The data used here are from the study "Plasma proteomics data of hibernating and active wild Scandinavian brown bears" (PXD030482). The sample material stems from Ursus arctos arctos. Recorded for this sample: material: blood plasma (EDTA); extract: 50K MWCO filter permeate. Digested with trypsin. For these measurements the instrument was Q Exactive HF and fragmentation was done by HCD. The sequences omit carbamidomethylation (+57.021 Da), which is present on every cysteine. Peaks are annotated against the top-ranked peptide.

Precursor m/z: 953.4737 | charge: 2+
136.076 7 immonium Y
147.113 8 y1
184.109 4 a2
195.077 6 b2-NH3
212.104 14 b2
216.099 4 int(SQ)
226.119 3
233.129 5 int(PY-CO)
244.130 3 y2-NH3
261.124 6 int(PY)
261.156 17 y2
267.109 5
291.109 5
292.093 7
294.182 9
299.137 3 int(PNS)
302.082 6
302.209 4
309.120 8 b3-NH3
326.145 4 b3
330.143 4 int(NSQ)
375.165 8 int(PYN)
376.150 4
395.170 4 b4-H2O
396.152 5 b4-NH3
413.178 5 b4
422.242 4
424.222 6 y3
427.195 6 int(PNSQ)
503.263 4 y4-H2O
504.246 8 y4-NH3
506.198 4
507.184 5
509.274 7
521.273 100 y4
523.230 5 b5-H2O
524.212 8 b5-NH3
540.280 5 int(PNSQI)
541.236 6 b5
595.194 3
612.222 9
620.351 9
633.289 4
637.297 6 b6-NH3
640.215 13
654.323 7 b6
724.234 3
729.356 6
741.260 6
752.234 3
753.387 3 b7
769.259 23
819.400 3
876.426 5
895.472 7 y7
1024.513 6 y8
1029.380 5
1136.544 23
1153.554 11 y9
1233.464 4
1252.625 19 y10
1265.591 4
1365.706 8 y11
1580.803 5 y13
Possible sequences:
  NPNSQIVEEFQVPYNK, firm, 99%
Modifications: none; Monoisotopic mass: 1904.9268 Da; Error: +3.1 ppm; Cleavages seen: 12 of 15; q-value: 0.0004